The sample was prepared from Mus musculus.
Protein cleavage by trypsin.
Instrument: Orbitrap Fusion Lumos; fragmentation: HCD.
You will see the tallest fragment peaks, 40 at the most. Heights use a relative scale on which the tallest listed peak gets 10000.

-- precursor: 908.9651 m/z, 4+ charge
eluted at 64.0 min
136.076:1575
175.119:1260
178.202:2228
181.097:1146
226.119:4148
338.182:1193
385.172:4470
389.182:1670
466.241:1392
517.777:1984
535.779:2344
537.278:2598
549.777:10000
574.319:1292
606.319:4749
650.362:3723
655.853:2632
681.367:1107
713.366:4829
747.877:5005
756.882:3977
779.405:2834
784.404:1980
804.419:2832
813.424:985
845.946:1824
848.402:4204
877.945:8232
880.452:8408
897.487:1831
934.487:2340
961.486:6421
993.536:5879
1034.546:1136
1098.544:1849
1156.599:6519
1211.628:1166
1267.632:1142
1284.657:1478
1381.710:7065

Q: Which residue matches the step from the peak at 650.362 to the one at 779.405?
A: Spacing 129.043 -> glutamate (E), residue mass 129.043.

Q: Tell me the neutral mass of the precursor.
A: 3631.831 Da, found by subtracting 1.00728 from the m/z and multiplying the difference by 4.

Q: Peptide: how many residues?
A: The peptide has 29 residues.

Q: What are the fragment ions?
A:
175.119,y1
338.182,y2
466.241,y3
537.278,y4
650.362,y5
779.405,y6
880.452,y7
993.536,y8
1156.599,y9
1284.657,y10
1381.710,y11
848.402,b5
961.486,b6
1098.544,b7
549.777,b7^2
1211.628,b8
606.319,b8^2
655.853,b9^2
713.366,b10^2
756.882,b11^2
813.424,b12^2
877.945,b13^2
934.487,b14^2
1267.632,y10-17
784.404,b5-64
897.487,b6-64
1034.546,b7-64
747.877,b11-18^2
804.419,b12-18^2
226.119,int PQ
385.172,int PTAD
389.182,int PQY
136.076,immonium Y

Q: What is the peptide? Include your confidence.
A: (tmt)-LM(ox)QDDLHIVDSLELPTADPQYLTELAQYR 0.99

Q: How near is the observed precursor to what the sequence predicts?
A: That is an error of +0.8 ppm, since the calculated m/z is 908.9643.

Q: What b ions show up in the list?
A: b5, b6, b7, b8, b9, b10, b11, b12, b13 and b14.

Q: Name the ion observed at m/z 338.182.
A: The m/z 338.182 peak is y2, meaning the last 2 residues (YR), charge 1+.

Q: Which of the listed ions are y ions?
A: y1, y2, y3, y4, y5, y6, y7, y8, y9, y10 and y11.